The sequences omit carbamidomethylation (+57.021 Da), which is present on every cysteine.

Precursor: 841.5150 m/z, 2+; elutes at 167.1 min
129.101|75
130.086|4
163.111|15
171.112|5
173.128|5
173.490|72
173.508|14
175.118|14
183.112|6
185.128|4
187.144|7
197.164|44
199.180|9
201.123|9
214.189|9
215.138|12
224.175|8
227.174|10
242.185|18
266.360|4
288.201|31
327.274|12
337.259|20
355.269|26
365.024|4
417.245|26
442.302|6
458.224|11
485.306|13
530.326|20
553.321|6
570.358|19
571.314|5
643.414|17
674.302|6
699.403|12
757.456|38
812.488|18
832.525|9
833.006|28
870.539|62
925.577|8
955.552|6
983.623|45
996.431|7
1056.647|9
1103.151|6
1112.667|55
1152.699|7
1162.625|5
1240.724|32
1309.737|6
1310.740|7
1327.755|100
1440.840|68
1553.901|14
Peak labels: y(1) at 175.118; y(2) at 288.201; y(3) at 417.245; y(4) at 530.326; y(5) at 643.414; y(6) at 757.456; y(7) at 870.539; y(8) at 983.623; y(9) at 1112.667; y(10) at 1240.724; y(11) at 1327.755; y(12) at 1440.840; b(2) at 242.185; b(3) at 355.269; b(4) at 442.302; b(5) at 570.358; b(6) at 699.403; b(7) at 812.488; b(8) at 925.577; b(10) at 1152.699; y(11)-H2O at 1309.737; y(11)-NH3 at 1310.740; b(2)-H2O at 224.175; b(3)-H2O at 337.259; a(2) at 214.189; a(3) at 327.274; prec-NH3++ at 833.006; internal IS-CO at 173.128; internal IS-H2O at 183.112; internal II-CO at 199.180; internal IS at 201.123; internal II at 227.174; internal ISQE at 458.224
Interpretation: KIISQEILNLIELR
Chance of being right: 99%
Monoisotopic mass: 1681.0138 Da
Cleavages seen: 12 of 13
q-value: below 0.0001
Source protein: Interferon-inducible GTPase 1 (Iigp1, Q9QZ85)
Protein positions: 32-45
Observed mass: 1681.015 Da

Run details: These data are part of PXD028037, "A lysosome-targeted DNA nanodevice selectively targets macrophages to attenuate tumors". The analysed material came from Mus musculus. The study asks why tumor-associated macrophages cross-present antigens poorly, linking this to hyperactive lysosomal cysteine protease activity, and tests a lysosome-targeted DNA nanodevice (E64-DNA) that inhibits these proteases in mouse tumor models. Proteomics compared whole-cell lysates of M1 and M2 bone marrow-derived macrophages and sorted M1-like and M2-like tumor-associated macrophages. Peptides were generated by digestion with trypsin. Instrument: Orbitrap Fusion Lumos; fragmentation: HCD.